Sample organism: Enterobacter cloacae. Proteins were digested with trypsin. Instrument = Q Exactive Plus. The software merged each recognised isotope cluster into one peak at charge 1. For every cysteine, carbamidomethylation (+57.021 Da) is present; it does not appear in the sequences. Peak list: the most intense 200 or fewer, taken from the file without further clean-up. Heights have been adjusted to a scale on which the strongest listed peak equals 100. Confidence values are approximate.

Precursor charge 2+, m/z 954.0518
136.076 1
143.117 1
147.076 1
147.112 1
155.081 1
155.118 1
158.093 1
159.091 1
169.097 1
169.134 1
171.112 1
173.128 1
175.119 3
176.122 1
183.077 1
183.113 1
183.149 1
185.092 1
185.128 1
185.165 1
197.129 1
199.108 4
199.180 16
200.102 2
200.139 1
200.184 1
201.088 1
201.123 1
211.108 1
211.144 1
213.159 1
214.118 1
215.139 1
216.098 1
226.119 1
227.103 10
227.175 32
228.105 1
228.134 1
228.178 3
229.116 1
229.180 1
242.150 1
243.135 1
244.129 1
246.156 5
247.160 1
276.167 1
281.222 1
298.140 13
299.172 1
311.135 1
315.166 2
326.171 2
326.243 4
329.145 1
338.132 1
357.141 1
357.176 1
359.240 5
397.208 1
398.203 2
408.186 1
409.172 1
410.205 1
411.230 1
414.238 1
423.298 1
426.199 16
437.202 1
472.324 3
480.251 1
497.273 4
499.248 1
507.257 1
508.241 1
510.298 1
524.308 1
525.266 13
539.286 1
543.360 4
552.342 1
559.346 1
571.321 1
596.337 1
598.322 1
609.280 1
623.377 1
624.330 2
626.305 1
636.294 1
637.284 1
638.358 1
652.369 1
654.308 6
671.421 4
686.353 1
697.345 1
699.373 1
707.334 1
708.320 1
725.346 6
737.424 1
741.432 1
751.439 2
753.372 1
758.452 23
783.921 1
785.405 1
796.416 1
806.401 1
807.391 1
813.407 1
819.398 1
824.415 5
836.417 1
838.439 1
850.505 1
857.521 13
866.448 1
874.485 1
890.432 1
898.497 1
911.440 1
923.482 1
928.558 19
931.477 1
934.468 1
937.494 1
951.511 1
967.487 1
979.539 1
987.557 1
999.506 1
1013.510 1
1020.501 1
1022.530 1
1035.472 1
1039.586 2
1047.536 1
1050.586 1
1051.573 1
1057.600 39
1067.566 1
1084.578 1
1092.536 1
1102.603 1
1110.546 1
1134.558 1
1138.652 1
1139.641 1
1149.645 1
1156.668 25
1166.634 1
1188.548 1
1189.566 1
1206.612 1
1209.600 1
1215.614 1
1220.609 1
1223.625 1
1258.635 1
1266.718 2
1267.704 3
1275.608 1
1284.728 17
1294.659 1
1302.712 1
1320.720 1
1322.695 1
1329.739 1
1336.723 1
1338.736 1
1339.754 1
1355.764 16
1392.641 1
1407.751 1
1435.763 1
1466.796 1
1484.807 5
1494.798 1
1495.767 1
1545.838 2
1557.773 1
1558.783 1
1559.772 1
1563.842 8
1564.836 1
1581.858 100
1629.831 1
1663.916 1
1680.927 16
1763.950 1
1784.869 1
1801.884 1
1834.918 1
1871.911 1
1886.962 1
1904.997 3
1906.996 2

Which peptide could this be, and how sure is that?
IIVPEAQVEAVSQALIAR
ID confidence: high, 99%
Also possible: none

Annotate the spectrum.
AV-28 internal 143.117, y_1-17 158.093, VP-28 internal 169.134, AV internal 171.112, y_1 175.119, y_1 13C 176.122, EA-18 internal 183.077, AL internal 185.128, IV-28 internal 185.165, VP internal 197.129, PE-28 internal 199.108, a_2 199.180, AQ internal 200.102, QV-28 internal 200.139, a_2 13C 200.184, EA internal 201.088, VE-28 internal 201.123, VE-18 internal 211.108, IV internal 213.159, SQ internal 216.098, PE internal 227.103, b_2 227.175, PE internal 13C 228.105, QV internal 228.134, b_2 13C 228.178, VE internal 229.116, b_2 13C2 229.180, y_2 246.156, y_2 13C 247.160, PEA internal 298.140, AQV internal 299.172, EAQ-18 internal 311.135, VSQ internal 315.166, VPE internal 326.171, b_3 326.243, EAQ internal 329.145, QVE internal 357.176, y_3 359.240, VPEA internal 397.208, b_4 423.298, PEAQ internal 426.199, y_4 472.324, PEAQV internal 525.266, y_5 543.360, b_5 552.342, b_6 623.377, PEAQVE internal 654.308, y_6 671.421, y_7-17 741.432, b_7 751.439, y_7 758.452, b_8 850.505, y_8 857.521, y_9 928.558, b_9 979.539, y_10-18 1039.586, b_10 1050.586, b_10 13C 1051.573, y_10 1057.600, y_11-18 1138.652, y_11-17 1139.641, b_11 1149.645, y_11 1156.668, y_12-18 1266.718, y_12-17 1267.704, y_12 1284.728, y_13-17 1338.736, y_13-17 13C 1339.754, y_13 1355.764, y_14-18 1466.796, y_14 1484.807, y_15-18 1563.842, y_15-18 13C 1564.836, y_15 1581.858, y_16-17 1663.916, y_16 1680.927

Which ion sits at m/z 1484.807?
m/z 1484.807 is y_14: the last 14 residues (EAQVEAVSQALIAR), charge 1+.

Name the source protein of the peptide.
Phenylacetic acid degradation bifunctional protein PaaZ (paaZ, A0A7H8UH34), residues 301 to 318.